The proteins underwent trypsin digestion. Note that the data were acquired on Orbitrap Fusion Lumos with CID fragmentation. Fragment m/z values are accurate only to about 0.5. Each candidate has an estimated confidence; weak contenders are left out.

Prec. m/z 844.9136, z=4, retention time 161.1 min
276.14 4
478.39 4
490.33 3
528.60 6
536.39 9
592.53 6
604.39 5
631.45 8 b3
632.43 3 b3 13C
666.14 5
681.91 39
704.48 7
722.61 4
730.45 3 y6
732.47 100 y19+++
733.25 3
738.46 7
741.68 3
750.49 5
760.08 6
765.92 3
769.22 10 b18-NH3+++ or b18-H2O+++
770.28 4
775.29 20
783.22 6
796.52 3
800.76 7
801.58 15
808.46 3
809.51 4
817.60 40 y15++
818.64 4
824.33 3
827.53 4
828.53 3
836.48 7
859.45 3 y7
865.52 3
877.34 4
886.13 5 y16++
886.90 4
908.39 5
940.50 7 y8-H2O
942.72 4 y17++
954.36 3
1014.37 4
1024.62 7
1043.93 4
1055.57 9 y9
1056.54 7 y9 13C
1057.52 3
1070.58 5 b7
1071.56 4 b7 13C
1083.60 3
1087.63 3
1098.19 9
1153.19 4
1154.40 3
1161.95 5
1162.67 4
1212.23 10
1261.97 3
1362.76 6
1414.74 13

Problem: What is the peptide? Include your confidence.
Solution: [TMT6plex]-LQC[Carbamidomethyl]PQVDLFYLHAPDHGTPVEETLHAC[Carbamidomethyl] - 98%

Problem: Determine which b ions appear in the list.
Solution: b3 and b7.

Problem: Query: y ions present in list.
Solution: y6, y7, y9, y15, y16, y17 and y19.

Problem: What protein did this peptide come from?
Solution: Aflatoxin B1 aldehyde reductase member 2 (AKR7A2, O43488), residues 130 to 156.